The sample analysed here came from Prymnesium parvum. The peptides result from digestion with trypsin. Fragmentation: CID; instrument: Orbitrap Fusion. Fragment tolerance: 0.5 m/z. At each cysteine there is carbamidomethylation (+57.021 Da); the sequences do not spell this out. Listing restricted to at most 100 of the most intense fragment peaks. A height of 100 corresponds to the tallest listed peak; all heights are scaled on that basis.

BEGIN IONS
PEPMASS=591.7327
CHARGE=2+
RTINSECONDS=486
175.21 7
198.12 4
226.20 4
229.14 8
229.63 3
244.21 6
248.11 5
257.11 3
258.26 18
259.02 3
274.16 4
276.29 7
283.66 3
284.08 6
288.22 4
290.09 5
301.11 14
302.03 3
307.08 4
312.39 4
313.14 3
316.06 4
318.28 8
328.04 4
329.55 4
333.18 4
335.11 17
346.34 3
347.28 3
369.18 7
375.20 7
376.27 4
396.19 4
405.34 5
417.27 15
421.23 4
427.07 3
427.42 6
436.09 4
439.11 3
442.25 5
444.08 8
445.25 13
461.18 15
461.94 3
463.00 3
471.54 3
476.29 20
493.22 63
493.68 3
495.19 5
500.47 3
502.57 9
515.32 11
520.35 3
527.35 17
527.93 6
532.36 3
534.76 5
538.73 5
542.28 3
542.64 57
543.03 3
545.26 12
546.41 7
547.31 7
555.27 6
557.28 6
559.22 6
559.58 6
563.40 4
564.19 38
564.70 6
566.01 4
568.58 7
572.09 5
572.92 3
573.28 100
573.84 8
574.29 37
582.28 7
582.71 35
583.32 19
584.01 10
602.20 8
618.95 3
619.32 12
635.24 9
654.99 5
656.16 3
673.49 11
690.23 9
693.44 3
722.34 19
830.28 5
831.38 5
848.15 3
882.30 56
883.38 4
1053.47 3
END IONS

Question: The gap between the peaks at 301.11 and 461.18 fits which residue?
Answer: A residue mass of 160.03, that of cysteine (C) with carbamidomethylation, matches the observed gap of 160.07.

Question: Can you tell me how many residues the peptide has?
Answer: The peptide is 11 residues long.

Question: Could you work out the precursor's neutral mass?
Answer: From (m/z − 1.00728) × 2 we get 1181.451 Da.

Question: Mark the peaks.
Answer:
493.22,y4
882.30,y8
564.19,y5
582.71,precursor-18(2+)
722.34,y7
335.11,y2
461.18,b4
301.11,b3
619.32,b6
690.23,b7
635.24,y6
318.28,y6(2+)
444.08,b4-17
602.20,b6-17
175.21,y1
284.08,b3-17
831.38,b9-17
830.28,b9-18
436.09,y3
883.38,y8 isotope

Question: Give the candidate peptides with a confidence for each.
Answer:
1) NGECSAAGTCR (confidence 99%)

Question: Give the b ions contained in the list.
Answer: b3, b4, b6 and b7.